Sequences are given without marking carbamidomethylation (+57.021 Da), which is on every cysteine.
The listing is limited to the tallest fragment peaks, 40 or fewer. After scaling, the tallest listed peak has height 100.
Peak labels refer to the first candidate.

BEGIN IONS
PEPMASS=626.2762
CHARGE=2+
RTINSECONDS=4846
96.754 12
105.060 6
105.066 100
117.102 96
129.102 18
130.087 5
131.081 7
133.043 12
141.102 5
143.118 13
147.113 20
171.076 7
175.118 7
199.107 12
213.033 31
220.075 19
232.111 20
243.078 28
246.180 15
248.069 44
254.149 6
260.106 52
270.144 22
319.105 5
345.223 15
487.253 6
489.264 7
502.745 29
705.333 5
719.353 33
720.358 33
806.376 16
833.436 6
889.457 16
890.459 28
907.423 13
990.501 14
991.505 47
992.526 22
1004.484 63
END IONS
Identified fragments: {"y1 +R": 175.12, "y3 +GI": 345.22, "y6 +NMD": 705.33, "y7 +T": 806.38, "y8 +T": 907.42, "y9 +P": 1004.48, "y9++": 502.75, "b2 +SC": 248.07, "a2": 220.08, "C(cam) immonium": 133.04}
Candidates, best first:
1. SCPTTNMDGIR (prob. 99%)
Elemental formula: C48H82N16O19S2; Calculated mass: 1250.5384 Da; Share of listed intensity explained: 24%; Neutral mass: 1250.538 Da
Apparently also in the isolation window: VCTGITENEVK [z=2] - y1 147.11, y2 246.18, b2 260.11, y4 489.26, y6 719.35, y8 889.46, y9 990.50

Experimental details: Biological source: Trichoplax sp. H2. Conditions of this sample: material: whole animals. The digest was prepared with trypsin. MS2 spectra: HCD, acquired on Q Exactive.